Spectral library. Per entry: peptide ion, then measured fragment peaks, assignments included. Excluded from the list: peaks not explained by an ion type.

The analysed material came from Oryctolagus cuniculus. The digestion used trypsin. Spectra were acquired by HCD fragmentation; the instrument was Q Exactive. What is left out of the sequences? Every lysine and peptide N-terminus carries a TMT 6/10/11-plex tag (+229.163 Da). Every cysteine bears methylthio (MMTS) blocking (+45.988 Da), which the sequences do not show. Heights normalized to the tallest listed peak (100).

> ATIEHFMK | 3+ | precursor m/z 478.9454
102.055	6	immonium E
110.071	100	immonium H
120.081	22	immonium F
188.641	2	y1^2
230.170	19	cleaved tag
257.139	4	int. HF-28
267.108	3	int. EH
273.213	3	a1
285.133	3	int. HF
301.207	6	b1
374.259	3	a2
376.275	18	y1
391.223	8	b5^2
396.223	2	y4^2
402.254	17	b2
487.342	3	a3
507.316	24	y2
515.339	17	b3
616.385	8	a4
644.380	32	b4
654.383	18	y3
Probability: 99%

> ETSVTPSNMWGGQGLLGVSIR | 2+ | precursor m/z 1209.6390
112.087	12	immonium R-17
175.119	85	y1
201.124	12	int. VT
230.170	90	cleaved tag
299.135	22	int. PSN
300.130	10	int. GGQG
331.218	53	a1
358.208	17	y3-17
359.213	86	b1
432.265	31	a2
460.260	48	b2
519.298	27	a3
529.282	23	b3-18
531.326	30	y5
547.293	89	b3
618.364	45	a4
628.350	30	b4-18
644.407	18	y6
646.361	81	b4
719.413	19	a5
747.407	83	b5
814.515	14	y8
815.520	14	y8+i
999.591	16	y10
1045.532	16	b8
1056.615	35	y11
1201.129	21	parent-17^2
1242.690	25	y12
1373.720	15	y13
1574.816	14	y15
1654.838	19	y16-17
1671.863	100	y16
1772.888	28	y17
Probability: 99%

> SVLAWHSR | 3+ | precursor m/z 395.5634
110.072	88	immonium H
159.092	100	immonium W
175.119	52	y1
200.109	19	y3^2
225.099	10	int. HS
230.170	32	cleaved tag
262.150	28	y2
289.208	10	a1
317.202	44	b1
382.183	11	y3-17
388.276	40	a2
399.210	44	y3
416.271	65	b2
529.354	44	b3
585.291	16	y4
600.391	18	b4
656.325	16	y5
Probability: 99%

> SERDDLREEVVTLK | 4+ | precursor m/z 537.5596
102.055	16	immonium E
112.087	8	immonium R-17
230.170	44	cleaved tag
359.190	11	b4^2
376.275	100	y1
410.881	8	b8^3
416.703	34	b5^2
446.245	10	b2
453.895	48	b9^3
486.917	12	b10^3
489.358	46	y2
528.277	8	int. LREE
542.780	12	b7-17^2
590.407	52	y3
607.304	35	b8-17^2
658.411	17	y9^2
671.823	41	b9-17^2
680.337	15	b9^2
689.473	20	y4
721.358	13	b10-17^2
721.858	16	b10-17^2+i
729.871	9	b10^2
Probability: 99%

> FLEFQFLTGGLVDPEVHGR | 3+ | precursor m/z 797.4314
101.071	10	immonium Q
110.072	13	immonium H
120.081	100	immonium F
175.118	6	y1
216.098	14	int. TGG
230.170	14	cleaved tag
232.140	8	y2
276.134	10	int. FQ
369.200	9	y3
468.268	10	y4
490.321	9	b2
619.364	39	b3
677.336	11	y6-17
694.364	85	y6
766.435	16	b4
809.390	9	y7
894.490	42	b5
1041.560	15	b6
1135.581	8	y11
Probability: 99%